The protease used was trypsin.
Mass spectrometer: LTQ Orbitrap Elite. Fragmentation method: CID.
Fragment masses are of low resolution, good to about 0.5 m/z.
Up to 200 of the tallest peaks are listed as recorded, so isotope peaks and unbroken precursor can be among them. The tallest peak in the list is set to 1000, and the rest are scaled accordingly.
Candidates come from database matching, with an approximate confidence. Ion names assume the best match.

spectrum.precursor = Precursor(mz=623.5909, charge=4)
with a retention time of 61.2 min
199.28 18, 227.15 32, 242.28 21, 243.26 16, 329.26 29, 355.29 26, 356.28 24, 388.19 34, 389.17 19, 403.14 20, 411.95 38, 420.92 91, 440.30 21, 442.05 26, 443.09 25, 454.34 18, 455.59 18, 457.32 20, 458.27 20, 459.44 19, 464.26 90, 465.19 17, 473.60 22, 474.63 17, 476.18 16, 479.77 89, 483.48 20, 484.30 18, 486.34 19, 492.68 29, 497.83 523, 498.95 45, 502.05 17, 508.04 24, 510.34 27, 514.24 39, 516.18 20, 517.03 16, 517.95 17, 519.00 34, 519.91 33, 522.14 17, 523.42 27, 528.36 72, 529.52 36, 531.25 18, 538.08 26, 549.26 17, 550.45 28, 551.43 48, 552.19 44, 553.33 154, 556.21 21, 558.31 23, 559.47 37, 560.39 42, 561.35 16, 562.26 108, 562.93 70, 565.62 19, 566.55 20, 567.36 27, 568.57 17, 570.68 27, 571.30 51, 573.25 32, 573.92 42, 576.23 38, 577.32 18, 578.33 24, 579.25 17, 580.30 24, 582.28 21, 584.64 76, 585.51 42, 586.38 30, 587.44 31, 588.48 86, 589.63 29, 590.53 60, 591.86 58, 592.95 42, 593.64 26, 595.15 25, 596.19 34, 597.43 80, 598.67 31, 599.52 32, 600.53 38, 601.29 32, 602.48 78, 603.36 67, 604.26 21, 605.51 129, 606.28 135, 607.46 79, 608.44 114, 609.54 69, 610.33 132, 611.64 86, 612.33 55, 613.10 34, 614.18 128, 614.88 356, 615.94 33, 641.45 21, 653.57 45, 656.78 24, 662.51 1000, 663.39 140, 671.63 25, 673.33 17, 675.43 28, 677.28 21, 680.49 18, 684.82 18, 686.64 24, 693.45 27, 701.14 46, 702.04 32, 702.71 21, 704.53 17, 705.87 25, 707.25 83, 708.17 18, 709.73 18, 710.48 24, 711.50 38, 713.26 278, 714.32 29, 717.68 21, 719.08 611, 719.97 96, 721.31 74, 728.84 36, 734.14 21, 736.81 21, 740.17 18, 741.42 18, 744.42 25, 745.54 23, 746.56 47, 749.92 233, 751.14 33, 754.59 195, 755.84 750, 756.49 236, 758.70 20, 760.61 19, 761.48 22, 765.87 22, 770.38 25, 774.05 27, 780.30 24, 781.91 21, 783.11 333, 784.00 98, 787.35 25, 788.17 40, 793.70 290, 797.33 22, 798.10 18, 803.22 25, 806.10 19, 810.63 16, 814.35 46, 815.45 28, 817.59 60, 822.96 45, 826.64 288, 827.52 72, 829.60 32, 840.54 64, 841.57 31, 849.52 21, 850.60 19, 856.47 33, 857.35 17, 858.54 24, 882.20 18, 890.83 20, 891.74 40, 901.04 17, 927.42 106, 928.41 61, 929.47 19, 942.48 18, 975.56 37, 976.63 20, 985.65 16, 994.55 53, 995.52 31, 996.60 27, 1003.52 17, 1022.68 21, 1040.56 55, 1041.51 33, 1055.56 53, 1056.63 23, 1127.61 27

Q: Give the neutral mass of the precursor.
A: From (m/z − 1.00728) × 4 we get 2490.334 Da.

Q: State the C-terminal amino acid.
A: Lysine, i.e. K.

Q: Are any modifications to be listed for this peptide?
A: None.

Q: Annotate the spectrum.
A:
mz,ion
388.19,y3 +LQK
560.39,y5 +GD
994.55,y9
497.83,y9^2
562.26,y10^2 +E
662.51,y12^2 +SL
719.08,y13^2 +L
479.77,y13^3
754.59,y14^2 +A
783.11,y15^2 +G
826.64,y16^2 +S
713.26,y21^3
755.84,y22^3 +K
793.70,y23^3 +L
227.15,b2 +IL
355.29,b3 +K
610.33,b6 +PGT
711.50,b7 +T
840.54,b8 +E
420.92,b8^2
927.42,b9 +S
464.26,b9^2
1055.56,b11 +GA
561.35,y5 iso1
928.41,b9 iso1
995.52,y9 iso1
1056.63,b11 iso1

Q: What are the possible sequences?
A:
- ILKPGTTESGALSLEPSHIGDLQK - 0.99

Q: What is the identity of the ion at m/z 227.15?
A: m/z 227.15 = b2; the first 2 residues (IL), charge 1+.

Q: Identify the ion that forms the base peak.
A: It is y12^2 at m/z 662.51: the last 12 residues (SLEPSHIGDLQK), charge 2+.

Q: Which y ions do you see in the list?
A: y3, y5, y9, y10, y12, y13, y14, y15, y16, y21, y22 and y23.

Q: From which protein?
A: Nuclear FMR1 interacting protein 2 (Nufip2, D3ZC82), residues 576 to 599.